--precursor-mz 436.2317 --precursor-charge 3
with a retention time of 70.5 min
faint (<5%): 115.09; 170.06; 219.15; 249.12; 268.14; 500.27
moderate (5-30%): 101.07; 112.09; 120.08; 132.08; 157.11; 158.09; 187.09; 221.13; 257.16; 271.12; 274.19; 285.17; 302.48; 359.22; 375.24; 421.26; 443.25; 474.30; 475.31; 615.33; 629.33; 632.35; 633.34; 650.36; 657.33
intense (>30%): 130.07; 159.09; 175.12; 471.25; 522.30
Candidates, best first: {"RQWWQTFVR": 0.99}
Modifications: none
Molecular formula: C62H87N19O13
Theoretical neutral mass: 1305.6731 Da
Precursor error: +0.2 ppm
Share of listed intensity explained: 66%
Cleavages seen: 7 of 8
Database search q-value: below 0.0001
Order not fixed by the main ion series: R1-Q2
Identified fragments: 175.12 is y1, 274.19 is y2, 421.26 is y3, 522.30 is y4, 650.36 is y5, 285.17 is b2, 471.25 is b3, 657.33 is b4, 157.11 is y1-H2O, 158.09 is y1-NH3, 257.16 is y2-NH3, 632.35 is y5-H2O, 633.34 is y5-NH3, 268.14 is b2-NH3, 443.25 is a3, 629.33 is a4, 221.13 is internal TF-CO, 249.12 is internal TF, 101.07 is Imm-Q, 112.09 is Imm-R-NH3, 120.08 is Imm-F, 159.09 is Imm-W

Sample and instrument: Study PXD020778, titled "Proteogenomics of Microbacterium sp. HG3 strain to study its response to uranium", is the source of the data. Organism(s): Microbacterium sp. Cleavage enzyme: trypsin. Data were collected on Q Exactive HF.